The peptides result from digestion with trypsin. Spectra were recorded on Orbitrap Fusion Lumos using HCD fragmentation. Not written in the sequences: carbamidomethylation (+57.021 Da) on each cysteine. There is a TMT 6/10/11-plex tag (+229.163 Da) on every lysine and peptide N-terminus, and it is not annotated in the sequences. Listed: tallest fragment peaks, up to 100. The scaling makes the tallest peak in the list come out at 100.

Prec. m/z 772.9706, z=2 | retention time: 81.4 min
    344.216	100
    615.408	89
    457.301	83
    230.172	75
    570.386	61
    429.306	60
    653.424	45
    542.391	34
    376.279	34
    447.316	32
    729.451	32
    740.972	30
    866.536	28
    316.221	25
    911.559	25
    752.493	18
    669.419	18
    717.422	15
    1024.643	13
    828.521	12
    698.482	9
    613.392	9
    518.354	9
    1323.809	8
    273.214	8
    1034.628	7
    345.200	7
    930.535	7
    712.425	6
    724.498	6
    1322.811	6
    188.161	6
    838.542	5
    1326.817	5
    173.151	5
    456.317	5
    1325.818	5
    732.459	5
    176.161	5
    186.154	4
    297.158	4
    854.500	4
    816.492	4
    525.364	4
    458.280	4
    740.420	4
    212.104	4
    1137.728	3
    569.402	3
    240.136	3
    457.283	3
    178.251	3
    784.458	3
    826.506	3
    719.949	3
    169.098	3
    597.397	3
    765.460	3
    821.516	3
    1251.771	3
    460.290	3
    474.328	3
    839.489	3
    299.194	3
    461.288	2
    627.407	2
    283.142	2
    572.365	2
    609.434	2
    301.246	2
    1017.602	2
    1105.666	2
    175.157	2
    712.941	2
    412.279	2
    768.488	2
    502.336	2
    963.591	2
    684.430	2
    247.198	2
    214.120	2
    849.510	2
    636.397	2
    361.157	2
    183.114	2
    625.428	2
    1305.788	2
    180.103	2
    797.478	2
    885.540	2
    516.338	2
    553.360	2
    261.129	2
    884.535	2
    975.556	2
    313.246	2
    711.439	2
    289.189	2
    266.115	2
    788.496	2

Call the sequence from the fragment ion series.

Neutral precursor mass: 1543.927 Da, from m/z 772.9706 at charge 2+.

y series, C-terminal end first, starting from the mass of water plus a proton (19.018):
y1 376.279: +357.261 = K(+229.16)
y2 447.316: +71.037 = A
y3 518.354: +71.038 = A
y4 615.408: +97.054 = P
y5 729.451: +114.043 = N
y6 828.521: +99.070 = V
y7 975.556: +147.035 = M(+15.99)
Remainder from the last y ion to MH+: 569.38 = a gap of unknown composition

b ladder (N-terminus first), start = proton (1.007):
b1 344.216: +343.209 = N with the terminal +229.16
b2 457.301: +113.085 = L/I
b3 570.386: +113.085 = L/I
b4 717.422: +147.036 = M(+15.99)
b5 816.492: +99.070 = V
b6 930.535: +114.043 = N

The match is NIIM(ox)VNPAAK (calculated mass 1543.916 Da). The mass differences alone cannot distinguish L from I.

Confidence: high, 99%
Marked peaks:
y1	376.28
y2	447.32
y3	518.35
y4	615.41
y5	729.45
y6	828.52
y7	975.56
b1	344.22
b2	457.30
b3	570.39
b4	717.42
b5	816.49
b6	930.54
y4-H2O	597.40
y5-NH3	712.43
y7-CH4SO	911.56
y8-CH4SO	1024.64
y9-CH4SO	1137.73
b3-NH3	553.36
b4-CH4SO	653.42
b5-CH4SO	752.49
b6-CH4SO	866.54
b7-CH4SO	963.59
b8-CH4SO	1034.63
b9-CH4SO	1105.67
a1	316.22
a2	429.31
a3	542.39
a5	788.50
precursor-CH4SO++	740.97
internal PA	169.10
internal NP	212.10
internal VN	214.12
internal PAA	240.14
internal IM(ox)	261.13
internal NPA	283.14
internal M(ox)VN	361.16
cleaved tag	230.17